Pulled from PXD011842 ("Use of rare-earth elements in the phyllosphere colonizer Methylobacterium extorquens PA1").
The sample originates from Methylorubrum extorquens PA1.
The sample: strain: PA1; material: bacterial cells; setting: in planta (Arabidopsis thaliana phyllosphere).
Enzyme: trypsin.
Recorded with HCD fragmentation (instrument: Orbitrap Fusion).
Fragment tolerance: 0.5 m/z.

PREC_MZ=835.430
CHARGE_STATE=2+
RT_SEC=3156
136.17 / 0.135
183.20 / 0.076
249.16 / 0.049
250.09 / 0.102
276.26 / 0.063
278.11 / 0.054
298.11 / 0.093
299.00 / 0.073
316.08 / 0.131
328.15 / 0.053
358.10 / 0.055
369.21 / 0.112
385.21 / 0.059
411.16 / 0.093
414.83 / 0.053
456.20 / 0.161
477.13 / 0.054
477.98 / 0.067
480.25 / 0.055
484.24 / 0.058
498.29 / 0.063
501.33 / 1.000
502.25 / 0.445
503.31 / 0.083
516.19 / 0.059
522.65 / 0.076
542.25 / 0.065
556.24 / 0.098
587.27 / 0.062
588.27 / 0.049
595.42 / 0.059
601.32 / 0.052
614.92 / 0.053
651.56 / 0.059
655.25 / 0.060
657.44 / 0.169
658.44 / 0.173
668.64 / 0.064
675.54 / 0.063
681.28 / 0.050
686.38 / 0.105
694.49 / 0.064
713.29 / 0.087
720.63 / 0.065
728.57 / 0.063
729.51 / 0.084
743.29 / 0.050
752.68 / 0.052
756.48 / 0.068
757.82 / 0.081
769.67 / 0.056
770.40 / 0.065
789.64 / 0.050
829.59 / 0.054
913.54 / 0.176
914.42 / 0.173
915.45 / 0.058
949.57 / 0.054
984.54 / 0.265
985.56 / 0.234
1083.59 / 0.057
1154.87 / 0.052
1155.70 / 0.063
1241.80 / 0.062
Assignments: y2 = 276.26 | y4 = 501.33 | y6 = 657.44 | y7 = 728.57 | y9 = 913.54 | y10 = 984.54 | y11 = 1083.59 | y13 = 1241.80 | b3 = 316.08 | b5 = 516.19 | b6 = 587.27 | b7 = 686.38 | b2-H2O = 183.20 | b3-H2O = 298.11 | b4-H2O = 411.16 | b5-H2O = 498.29 | a7 = 658.44 | a8 = 729.51 | y4+i = 502.25
Interpretation: EADLSAVAGQAGVPQTR
ID confidence: 0.99
Modified residues: none; Monoisotopic mass: 1668.8431 Da; Intensity explained: 50%; Bond coverage: 10 of 16; Measured neutral mass: 1668.845 Da